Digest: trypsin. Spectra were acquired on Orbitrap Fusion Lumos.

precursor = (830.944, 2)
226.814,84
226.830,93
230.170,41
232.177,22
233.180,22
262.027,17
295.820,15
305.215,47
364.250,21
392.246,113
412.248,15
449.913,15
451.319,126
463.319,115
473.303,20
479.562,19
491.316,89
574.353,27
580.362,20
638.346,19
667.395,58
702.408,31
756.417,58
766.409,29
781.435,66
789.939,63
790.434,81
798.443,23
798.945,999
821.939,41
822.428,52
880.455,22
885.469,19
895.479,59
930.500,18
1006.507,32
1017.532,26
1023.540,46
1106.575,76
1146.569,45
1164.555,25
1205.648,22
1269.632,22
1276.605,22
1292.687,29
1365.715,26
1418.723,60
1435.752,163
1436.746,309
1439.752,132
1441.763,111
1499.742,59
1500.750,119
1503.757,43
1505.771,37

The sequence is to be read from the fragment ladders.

The uncharged mass of the precursor at m/z 830.944 (2+) is 1659.873 Da.

Reading the y ions from the C-terminus, with water plus a proton (19.018) as the start:
y1 451.319: +432.301 = K(+304.21)
y2 580.362: +129.043 = E
y3 667.395: +87.033 = S
y4 781.435: +114.040 = N
y5 895.479: +114.044 = N
y6 1023.540: +128.061 = Q
y8 1269.632: +246.092 = tentatively M(+15.99) + V, order unknown
Interval from the last y ion to the full peptide (MH+): 391.25 = S with the terminal +304.21

Start at 1.007 (a proton) and follow the b series from the N-terminus:
b1 392.246: +391.239 = S with the terminal +304.21
b2 491.316: +99.070 = V
b3 638.346: +147.030 = M(+15.99)
b4 766.409: +128.063 = Q
b5 880.455: +114.046 = N

We match the spectrum to [+304.2071]-SVM[+15.9949]QNNSEK[+304.2071], calculated mass 1659.875 Da.

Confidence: 0.99
Annotated peaks:
798.945 parent-CH4SO++
451.319 y1
463.319 a2
392.246 b1
491.316 b2
1106.575 y7-CH4SO
781.435 y4
895.479 y5
667.395 y3
822.428 parent-NH3++
305.215 whole tag
1023.540 y6
1146.569 b8-CH4SO
821.939 parent-H2O++
1006.507 y6-NH3
702.408 b4-CH4SO
766.409 b4
574.353 b3-CH4SO
1017.532 b7-CH4SO
880.455 b5
1269.632 y8
1205.648 y8-CH4SO
364.250 a1
580.362 y2
473.303 b2-H2O
638.346 b3
930.500 b6-CH4SO